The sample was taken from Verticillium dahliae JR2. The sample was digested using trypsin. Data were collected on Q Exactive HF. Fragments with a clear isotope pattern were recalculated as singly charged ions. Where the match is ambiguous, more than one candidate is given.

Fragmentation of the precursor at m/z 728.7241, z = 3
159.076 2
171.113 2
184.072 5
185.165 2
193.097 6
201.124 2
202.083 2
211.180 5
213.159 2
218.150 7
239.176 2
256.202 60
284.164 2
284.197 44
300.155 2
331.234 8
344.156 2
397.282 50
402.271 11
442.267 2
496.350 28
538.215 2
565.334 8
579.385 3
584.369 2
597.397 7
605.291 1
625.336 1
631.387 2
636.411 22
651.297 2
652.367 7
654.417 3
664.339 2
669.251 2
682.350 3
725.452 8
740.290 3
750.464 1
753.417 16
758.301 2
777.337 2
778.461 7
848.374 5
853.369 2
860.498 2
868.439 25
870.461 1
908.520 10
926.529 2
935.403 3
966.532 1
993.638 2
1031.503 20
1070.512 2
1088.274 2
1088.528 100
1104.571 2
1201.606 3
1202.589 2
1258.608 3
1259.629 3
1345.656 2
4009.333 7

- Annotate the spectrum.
  218.15 [y2 +AK] | 331.23 [y3 +L] | 402.27 [y4 +A] | 565.33 [y5 +Y] | 652.37 [y6 +S] | 753.42 [y7 +T] | 868.44 [y8 +D] | 1031.50 [y9 +Y] | 1088.53 [y10 +G] | 1201.61 [y11 +I] | 1345.66 [y13 +SG] | 171.11 [b1 +[+57.0215]-I] | 284.20 [b2 +I] | 397.28 [b3 +L] | 496.35 [b4 +V] | 597.40 [b5 +T] | 654.42 [b6 +G] | 725.45 [b7 +A] | 926.53 [b9 +NS] | 201.12 [y2-NH3] | 1070.51 [y10-H2O] | 579.39 [b5-H2O] | 636.41 [b6-H2O] | 908.52 [b9-H2O] | 966.53 [b10-NH3] | 256.20 [a2] | 159.08 [internal TG] | 184.07 [internal NS-H2O] | 185.17 [internal LV-CO] | 202.08 [internal NS] | 213.16 [internal LV] | 344.16 [internal TGAN]

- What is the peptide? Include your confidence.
  [+57.0215]-IILVTGANSGIGYDTSYALAK
How sure: strong, 90%

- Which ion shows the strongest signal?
  The identity of the m/z 1088.528 peak is y10: the last 10 residues (GYDTSYALAK), charge 1+.

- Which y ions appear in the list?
  y2, y3, y4, y5, y6, y7, y8, y9, y10, y11 and y13.